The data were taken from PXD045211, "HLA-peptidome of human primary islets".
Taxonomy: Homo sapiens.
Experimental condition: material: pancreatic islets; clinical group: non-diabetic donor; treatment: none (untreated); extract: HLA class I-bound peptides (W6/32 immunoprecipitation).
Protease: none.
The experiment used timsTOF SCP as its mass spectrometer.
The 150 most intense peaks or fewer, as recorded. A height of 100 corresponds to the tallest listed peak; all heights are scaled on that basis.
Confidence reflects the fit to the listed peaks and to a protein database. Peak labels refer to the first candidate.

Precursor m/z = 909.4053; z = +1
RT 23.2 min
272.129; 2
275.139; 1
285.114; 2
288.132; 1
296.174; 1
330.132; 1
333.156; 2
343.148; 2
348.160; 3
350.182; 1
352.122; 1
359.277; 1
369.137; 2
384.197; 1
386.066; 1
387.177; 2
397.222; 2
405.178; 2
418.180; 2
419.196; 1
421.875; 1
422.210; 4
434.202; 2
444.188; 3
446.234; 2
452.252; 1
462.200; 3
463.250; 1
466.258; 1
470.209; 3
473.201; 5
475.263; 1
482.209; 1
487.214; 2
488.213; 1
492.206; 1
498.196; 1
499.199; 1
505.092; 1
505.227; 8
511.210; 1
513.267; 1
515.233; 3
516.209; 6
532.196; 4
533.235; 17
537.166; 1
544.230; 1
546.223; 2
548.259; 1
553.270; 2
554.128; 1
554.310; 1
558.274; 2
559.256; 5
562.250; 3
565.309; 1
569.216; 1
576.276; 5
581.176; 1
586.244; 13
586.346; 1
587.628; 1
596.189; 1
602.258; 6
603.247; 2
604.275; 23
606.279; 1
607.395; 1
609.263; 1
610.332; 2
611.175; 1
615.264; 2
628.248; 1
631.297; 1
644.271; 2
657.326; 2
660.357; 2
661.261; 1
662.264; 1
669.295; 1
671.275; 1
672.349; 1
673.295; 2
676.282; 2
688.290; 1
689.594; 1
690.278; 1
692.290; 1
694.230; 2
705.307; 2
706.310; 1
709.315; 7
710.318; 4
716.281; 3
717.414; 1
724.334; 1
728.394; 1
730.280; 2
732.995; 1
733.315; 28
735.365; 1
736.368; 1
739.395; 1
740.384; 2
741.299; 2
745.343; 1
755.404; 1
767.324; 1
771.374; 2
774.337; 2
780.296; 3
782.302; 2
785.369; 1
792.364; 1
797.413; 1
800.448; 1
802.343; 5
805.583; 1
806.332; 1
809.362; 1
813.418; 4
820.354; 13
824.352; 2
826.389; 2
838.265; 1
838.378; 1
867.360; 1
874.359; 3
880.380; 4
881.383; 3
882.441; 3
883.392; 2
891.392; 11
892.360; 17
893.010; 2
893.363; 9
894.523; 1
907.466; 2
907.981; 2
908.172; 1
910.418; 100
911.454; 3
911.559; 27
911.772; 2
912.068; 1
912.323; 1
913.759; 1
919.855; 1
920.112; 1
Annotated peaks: internal FGQ (333.156), b3+ (348.160), b4-H2O+ (387.177), b4+ (405.178), internal EFGQ (462.200), y5-H2O+ (487.214), y5-H2O+ M+1 (488.213), y5+ (505.227), b5-H2O+ (515.233), b5-NH3+ (516.209), b5+ (533.235), y6-H2O+ (544.230), y6+ (562.250), a6+ (576.276), b6+ (604.275), y7-NH3+ (692.290), y7+ (709.315), y7+ M+1 (710.318), b7-NH3+ (716.281), b7+ (733.315), a8+ (792.364), b8-H2O+ (802.343), b8+ (820.354), y8+ (838.378), parent-H2O+ (891.392), parent-NH3+ (892.360), parent-NH3+ M+1 (893.363)
Candidates, best first:
  AEFGQAESA - near certain, 99%
Modifications: none | Formula: C38H56N10O16 | Monoisotopic mass: 908.3876 Da | Mass error: +11.5 ppm | Backbone bonds with an ion: 8 of 8 | Source protein: 26S proteasome non-ATPase regulatory subunit 4 (PSMD4, P55036) | Measured neutral mass: 908.398 Da